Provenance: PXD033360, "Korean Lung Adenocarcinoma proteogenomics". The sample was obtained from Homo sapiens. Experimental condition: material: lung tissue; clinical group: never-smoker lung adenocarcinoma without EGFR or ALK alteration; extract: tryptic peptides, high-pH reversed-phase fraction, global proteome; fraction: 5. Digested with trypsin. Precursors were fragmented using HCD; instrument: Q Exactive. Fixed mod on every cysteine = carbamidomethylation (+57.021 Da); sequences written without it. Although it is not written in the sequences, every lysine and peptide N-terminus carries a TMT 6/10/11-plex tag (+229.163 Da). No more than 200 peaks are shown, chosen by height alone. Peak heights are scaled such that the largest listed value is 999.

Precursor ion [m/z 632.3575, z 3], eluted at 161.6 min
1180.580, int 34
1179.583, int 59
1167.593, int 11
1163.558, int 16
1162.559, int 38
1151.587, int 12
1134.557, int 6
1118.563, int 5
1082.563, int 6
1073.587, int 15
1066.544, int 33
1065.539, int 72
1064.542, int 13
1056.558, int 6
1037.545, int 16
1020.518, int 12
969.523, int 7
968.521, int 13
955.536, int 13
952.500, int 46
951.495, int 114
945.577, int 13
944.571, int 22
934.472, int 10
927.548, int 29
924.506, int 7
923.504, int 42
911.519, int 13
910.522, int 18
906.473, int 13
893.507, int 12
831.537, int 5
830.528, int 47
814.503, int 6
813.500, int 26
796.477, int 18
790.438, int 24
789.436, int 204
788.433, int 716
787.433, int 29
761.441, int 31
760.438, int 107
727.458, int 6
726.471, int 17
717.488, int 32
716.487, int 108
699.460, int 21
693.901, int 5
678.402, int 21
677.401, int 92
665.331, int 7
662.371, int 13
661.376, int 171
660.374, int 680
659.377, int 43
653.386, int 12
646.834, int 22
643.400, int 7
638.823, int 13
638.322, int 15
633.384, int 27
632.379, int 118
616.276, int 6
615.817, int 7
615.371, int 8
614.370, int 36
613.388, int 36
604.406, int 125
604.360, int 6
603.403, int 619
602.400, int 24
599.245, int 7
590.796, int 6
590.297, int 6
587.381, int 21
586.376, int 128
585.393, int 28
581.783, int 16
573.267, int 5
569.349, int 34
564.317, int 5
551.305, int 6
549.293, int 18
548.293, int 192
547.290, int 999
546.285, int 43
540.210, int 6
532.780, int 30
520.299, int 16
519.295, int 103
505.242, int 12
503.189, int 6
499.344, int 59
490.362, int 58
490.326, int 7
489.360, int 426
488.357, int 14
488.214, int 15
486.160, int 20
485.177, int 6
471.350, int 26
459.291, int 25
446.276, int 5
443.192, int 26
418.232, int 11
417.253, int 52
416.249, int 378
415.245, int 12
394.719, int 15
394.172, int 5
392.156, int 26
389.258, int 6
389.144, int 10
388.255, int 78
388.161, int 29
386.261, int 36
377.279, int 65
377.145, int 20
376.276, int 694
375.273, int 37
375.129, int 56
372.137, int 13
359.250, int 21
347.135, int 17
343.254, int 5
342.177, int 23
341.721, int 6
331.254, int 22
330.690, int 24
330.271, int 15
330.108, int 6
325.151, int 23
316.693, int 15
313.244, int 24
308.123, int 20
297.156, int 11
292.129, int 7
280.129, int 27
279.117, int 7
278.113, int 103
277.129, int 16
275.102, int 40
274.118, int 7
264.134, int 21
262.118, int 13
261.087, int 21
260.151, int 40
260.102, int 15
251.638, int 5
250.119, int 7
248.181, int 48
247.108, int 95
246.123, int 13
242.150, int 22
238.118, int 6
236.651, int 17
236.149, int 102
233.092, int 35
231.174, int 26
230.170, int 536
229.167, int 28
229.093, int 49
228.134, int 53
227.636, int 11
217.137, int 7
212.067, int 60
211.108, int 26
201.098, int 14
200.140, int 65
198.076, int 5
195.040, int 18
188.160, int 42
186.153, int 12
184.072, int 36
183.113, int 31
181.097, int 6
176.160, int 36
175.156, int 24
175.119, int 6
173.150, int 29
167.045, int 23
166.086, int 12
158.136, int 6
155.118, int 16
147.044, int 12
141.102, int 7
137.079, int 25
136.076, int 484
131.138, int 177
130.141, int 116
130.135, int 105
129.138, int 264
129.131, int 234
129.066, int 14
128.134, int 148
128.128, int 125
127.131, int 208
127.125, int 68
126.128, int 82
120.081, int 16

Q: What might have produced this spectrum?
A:
1) WMIQYNNLNLK, probability 0.99

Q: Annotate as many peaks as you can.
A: 376.276 -> y1; 489.360 -> y2; 603.403 -> y3; 716.487 -> y4; 830.528 -> y5; 944.571 -> y6; 416.249 -> b1; 547.290 -> b2; 660.374 -> b3; 788.433 -> b4; 951.495 -> b5; 1065.539 -> b6; 1179.583 -> b7; 359.250 -> y1-NH3; 471.350 -> y2-H2O; 585.393 -> y3-H2O; 586.376 -> y3-NH3; 699.460 -> y4-NH3; 813.500 -> y5-NH3; 927.548 -> y6-NH3; 934.472 -> b5-NH3; 1162.559 -> b7-NH3; 388.255 -> a1; 519.295 -> a2; 760.438 -> a4; 923.504 -> a5; 1037.545 -> a6; 1151.587 -> a7; 200.140 -> internal NL-CO; 201.098 -> internal NN-CO; 228.134 -> internal NL; 229.093 -> internal NN; 242.150 -> internal IQ; 250.119 -> internal YN-CO; 264.134 -> internal QY-CO; 278.113 -> internal YN; 292.129 -> internal QY; 342.177 -> internal NNL; 392.156 -> internal YNN; 505.242 -> internal YNNL; 136.076 -> imm Y; 230.170 -> intact tag; 126.128 -> tag reporter; 127.125 -> tag reporter; 127.131 -> tag reporter; 128.128 -> tag reporter; 128.134 -> tag reporter; 129.131 -> tag reporter; 129.138 -> tag reporter; 130.135 -> tag reporter; 130.141 -> tag reporter; 131.138 -> tag reporter; 137.079 -> imm Y isotope; 231.174 -> intact tag isotope; 279.117 -> internal YN isotope; 377.279 -> y1 isotope; 389.258 -> a1 isotope; 417.253 -> b1 isotope; 490.362 -> y2 isotope; 520.299 -> a2 isotope; 548.293 -> b2 isotope; 549.293 -> b2 2nd isotope; 587.381 -> y3-NH3 isotope; 604.406 -> y3 isotope; 661.376 -> b3 isotope; 717.488 -> y4 isotope; 761.441 -> a4 isotope; 789.436 -> b4 isotope; 790.438 -> b4 2nd isotope; 814.503 -> y5-NH3 isotope; 831.537 -> y5 isotope; 924.506 -> a5 isotope; 945.577 -> y6 isotope; 952.500 -> b5 isotope; 1066.544 -> b6 isotope; 1163.558 -> b7-NH3 isotope; 1180.580 -> b7 isotope

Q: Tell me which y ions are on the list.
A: y1, y2, y3, y4, y5 and y6.

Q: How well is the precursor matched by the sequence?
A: The deviation from the calculated m/z of 632.3586 is -1.8 ppm.

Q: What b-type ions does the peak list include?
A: b1, b2, b3, b4, b5, b6 and b7.

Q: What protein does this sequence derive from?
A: C-1-tetrahydrofolate synthase, cytoplasmic (MTHFD1, P11586), residues 303 to 313.